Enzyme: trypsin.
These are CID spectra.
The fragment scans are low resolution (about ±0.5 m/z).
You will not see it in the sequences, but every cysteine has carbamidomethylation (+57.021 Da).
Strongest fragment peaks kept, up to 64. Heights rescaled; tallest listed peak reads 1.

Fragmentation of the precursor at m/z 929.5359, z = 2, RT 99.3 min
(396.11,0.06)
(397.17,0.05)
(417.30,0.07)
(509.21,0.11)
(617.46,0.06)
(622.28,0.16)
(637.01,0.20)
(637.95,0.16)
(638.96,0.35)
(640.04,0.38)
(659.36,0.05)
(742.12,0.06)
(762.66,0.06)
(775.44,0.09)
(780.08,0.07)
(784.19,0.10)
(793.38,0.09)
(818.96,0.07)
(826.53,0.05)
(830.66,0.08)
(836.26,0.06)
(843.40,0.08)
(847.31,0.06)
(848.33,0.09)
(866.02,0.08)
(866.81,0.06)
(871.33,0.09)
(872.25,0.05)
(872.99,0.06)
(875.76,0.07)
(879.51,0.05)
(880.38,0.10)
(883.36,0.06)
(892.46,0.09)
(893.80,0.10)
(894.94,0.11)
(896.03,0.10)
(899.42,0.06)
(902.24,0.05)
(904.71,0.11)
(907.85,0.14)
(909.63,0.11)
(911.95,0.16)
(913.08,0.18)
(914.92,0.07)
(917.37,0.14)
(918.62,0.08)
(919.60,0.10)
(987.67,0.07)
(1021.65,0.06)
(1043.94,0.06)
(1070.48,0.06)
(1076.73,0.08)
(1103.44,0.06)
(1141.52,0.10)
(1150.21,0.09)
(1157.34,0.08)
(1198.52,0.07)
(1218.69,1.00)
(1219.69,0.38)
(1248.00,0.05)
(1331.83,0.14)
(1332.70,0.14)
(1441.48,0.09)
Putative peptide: SVLGGLLPESLLYVLER (0.90)
Modified residues: none
Calculated mass: 1857.0612 Da
Error: -2.1 ppm
Share of listed intensity explained: 30%
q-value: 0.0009
Neutral mass: 1857.057 Da
Order not shown by the fragments: S1-L3, G4-L6, P8-V14, L15-R17
Explained peaks: {"417.30": "y3", "1218.69": "y10", "1331.83": "y11", "780.08": "y14^2", "775.44": "y6-NH3", "396.11": "b5-H2O", "509.21": "b6-H2O", "622.28": "b7-H2O", "1219.69": "y10+i", "1332.70": "y11+i"}